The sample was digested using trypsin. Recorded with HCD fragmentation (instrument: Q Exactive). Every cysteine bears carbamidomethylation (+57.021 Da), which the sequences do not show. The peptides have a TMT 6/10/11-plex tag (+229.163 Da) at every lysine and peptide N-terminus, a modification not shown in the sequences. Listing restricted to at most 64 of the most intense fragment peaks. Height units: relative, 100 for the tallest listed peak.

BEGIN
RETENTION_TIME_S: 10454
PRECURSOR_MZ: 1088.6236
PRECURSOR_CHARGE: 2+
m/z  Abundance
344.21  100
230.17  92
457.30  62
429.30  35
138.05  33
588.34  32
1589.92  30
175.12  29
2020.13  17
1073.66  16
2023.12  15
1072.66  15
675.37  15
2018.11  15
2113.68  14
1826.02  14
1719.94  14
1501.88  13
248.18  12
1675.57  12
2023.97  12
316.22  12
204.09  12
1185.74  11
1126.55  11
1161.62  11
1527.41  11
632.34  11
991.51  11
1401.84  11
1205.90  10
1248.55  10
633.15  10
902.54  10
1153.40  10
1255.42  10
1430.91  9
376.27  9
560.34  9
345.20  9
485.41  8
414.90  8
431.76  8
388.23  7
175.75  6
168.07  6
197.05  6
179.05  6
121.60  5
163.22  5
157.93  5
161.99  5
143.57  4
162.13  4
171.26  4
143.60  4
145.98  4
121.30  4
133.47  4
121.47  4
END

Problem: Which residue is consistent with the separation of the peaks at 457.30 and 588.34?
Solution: The peaks are 131.04 apart, matching methionine (M) with residue mass 131.04.

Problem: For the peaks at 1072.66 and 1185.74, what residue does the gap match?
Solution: The distance between the peaks is 113.08, which fits the residue mass of leucine or isoleucine (L/I), 113.08.

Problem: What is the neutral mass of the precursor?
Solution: Subtract 1.00728 from the m/z and multiply the result by 2: 2175.233 Da.

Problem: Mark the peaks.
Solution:
y1 +R 175.12
y8 902.54
y10 +GI 1072.66
y11 +L 1185.74
y14 +TQS 1501.88
y16 +MS 1719.94
b1 +N 344.21
b2 +L 457.30
b3 +M 588.34
b4 +S 675.37
b7 +TQS 991.51
b9 +LG 1161.62
a1 316.22
a2 429.30
a3 560.34
tag ion 230.17
y10 isotope 1073.66

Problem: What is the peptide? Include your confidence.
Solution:
#1 NLMSTQSLGIVFGPTLLR - 99%

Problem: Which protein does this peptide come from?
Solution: Rho GTPase-activating protein 15 (ARHGAP15, Q53QZ3), residues 423 to 440.

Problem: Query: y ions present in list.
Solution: y1, y8, y10, y11, y14 and y16.

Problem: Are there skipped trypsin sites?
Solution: Zero.

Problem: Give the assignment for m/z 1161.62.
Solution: The peak at m/z 1161.62 belongs to b9, i.e. the first 9 residues (NLMSTQSLG), charge 1+.